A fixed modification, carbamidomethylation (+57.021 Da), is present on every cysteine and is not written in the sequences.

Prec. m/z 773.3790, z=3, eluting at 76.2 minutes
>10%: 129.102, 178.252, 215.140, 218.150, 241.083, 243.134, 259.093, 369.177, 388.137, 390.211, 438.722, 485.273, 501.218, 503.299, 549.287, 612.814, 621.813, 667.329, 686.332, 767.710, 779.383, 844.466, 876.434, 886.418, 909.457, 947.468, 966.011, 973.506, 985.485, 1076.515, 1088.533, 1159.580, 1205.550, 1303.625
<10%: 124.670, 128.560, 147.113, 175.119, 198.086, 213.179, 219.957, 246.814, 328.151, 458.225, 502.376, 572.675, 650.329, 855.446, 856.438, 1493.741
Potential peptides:
#1 [+42.0106]-SEEIKQEVKEEAPETTTEAK (confidence 99%)
Modified residues: acetylation on the N-terminus
Molecular formula: C97H160N24O41
Explained intensity: 69%
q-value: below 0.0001
Source protein: RRM domain-containing protein (hrpr-1, Q9NLD1)
Organism: Caenorhabditis elegans
Measured neutral mass: 2317.115 Da
Order not shown by the fragments: S1-E2, K5-E7, T16-E18
Annotated peaks:
- y8+, 876.434
- b3+, 388.137
- y9+, 947.468
- y1-H2O+, 129.102
- y11+, 1205.550
- b2-H2O+, 241.083
- b7+, 886.418
- b2+, 259.093
- y8++, 438.722
- b10++, 621.813
- y10+, 1076.515
- int EI-CO, 215.140
- y16++, 909.457
- b8+, 985.485
- int KQEV, 485.273
- y2+, 218.150
- b11++, 686.332
- b10-H2O++, 612.814
- b4+, 501.218
- y17++, 966.011
- prec-NH3+++, 767.710
- y12++, 667.329
- y5+, 549.287
- y7+, 779.383
- int EI, 243.134
- y1+, 147.113
- int KEEA, 458.225
- y6+, 650.329
- int PET, 328.151

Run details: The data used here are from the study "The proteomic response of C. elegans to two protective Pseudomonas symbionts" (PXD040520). This one is from Caenorhabditis elegans. Conditions of this sample: material: whole body; genotype: wild type; treatment: Escherichia coli OP50 (control); time: 12 h post L4 (young adult); medium: peptone-free medium plates. The digestion used trypsin. MS/MS on Orbitrap Fusion Lumos, fragmentation by HCD.